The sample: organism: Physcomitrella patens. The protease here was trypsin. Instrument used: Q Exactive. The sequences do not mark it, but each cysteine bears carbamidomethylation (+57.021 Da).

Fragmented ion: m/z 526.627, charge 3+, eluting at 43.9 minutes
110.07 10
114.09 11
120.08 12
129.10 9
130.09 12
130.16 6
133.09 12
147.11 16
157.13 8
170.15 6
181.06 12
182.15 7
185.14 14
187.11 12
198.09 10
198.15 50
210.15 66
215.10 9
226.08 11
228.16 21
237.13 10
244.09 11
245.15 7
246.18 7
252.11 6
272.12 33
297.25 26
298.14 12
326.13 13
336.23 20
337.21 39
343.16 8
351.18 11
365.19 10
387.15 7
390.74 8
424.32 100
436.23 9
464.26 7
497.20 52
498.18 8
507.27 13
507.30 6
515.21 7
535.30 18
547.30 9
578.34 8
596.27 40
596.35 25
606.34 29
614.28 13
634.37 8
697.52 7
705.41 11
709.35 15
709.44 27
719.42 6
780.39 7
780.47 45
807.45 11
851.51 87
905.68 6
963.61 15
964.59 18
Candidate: QDVGDVLAALNHVVK
Probability: 0.99
PTMs: none
Molecular formula: C69H116N20O22
Theoretical neutral mass: 1576.8573 Da
Bonds covered: 10 of 14
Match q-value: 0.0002
Protein: Prolyl endopeptidase (LOC112289886, A0A2K1JRJ6)
Location: 608-622
Stretches of unproven order: Q1-D2, G4-D5, N11-V13
Assigned peaks: {"imm(H)": 110.07, "y1-H2O": 129.10, "y1-NH3": 130.09, "y1": 147.11, "b2-H2O": 226.08, "b2": 244.09, "y2": 246.18, "int. DVG": 272.12, "b3-NH3": 326.13, "b3": 343.16, "int. NHV": 351.18, "int. LNH": 365.19, "int. DVGD": 387.15, "y7^2": 390.74, "int. ALNH": 436.23, "int. LNHV": 464.26, "b5-H2O": 497.20, "b5-NH3": 498.18, "b5": 515.21, "b6-H2O": 596.27, "y5": 596.35, "b6": 614.28, "b7-H2O": 709.35, "y6": 709.44, "b8-H2O": 780.39, "y7": 780.47, "y8": 851.51, "y9": 964.59}